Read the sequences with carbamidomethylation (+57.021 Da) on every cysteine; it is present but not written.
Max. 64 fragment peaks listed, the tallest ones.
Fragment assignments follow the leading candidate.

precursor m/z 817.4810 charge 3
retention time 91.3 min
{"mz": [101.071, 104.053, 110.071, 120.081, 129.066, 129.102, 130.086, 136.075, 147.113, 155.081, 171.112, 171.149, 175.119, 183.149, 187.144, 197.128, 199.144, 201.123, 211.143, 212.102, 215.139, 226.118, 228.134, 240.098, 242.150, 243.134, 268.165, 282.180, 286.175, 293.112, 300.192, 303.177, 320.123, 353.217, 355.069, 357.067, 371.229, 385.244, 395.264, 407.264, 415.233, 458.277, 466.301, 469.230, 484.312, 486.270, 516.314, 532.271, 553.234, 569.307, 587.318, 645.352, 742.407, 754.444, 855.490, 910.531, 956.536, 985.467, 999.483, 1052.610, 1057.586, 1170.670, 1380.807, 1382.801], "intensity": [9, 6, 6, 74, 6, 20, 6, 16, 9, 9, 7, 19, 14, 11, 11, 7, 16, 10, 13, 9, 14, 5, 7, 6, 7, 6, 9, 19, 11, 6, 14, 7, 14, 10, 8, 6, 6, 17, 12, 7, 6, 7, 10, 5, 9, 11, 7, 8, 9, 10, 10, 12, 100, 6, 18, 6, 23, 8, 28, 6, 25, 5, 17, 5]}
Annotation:
y1 +R 175.119
y3 +K(glut)V 516.314
y4 +E 645.352
y5 +P 742.407
y6 +L 855.490
y7 +T 956.536
y8 +T 1057.586
y9 +L 1170.670
y11 +PL 1380.807
b2 +VV 199.144
b3 +T 300.192
b5 +IA 484.312
b3-H2O 282.180
b4-H2O 395.264
b5-H2O 466.301
b11-H2O 1052.610
a2 171.149
PG internal 155.081
GL internal 171.112
PL-CO internal 183.149
TI-CO internal 187.144
TI-H2O internal 197.128
VT internal 201.123
PL internal 211.143
TI internal 215.139
APG internal 226.118
PGL internal 268.165
TIA internal 286.175
VTIA internal 385.244
PGLF internal 415.233
PEK(glut) internal 469.230
PGLFA internal 486.270
PGLFAT internal 587.318
imm F 120.081
Interpretation: VVTIAPGLFATPLLTTLPEK(glut)VR - good, 90%
PTMs: glutarylation on K20; Chemical formula: C115H192N26O32; Precursor error: +0.6 ppm; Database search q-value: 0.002; Source protein: 3-hydroxyacyl-CoA dehydrogenase type-2 (Hsd17b10, O08756); Residues whose order the peaks leave open: I4-A5, P6-T11, P12-L13, K20-V21

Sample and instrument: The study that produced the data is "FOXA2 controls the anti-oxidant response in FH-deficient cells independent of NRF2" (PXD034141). organism=Mus musculus. Sample conditions: strain: Fh1-/- clone 1 cell line; material: cells; genotype: Fh1 knockout; time: 48 hours culture; extract: RIME immunoprecipitation, on-bead tryptic digest. For digestion, trypsin was used. Acquisition details: instrument Q Exactive HF, fragmentation HCD.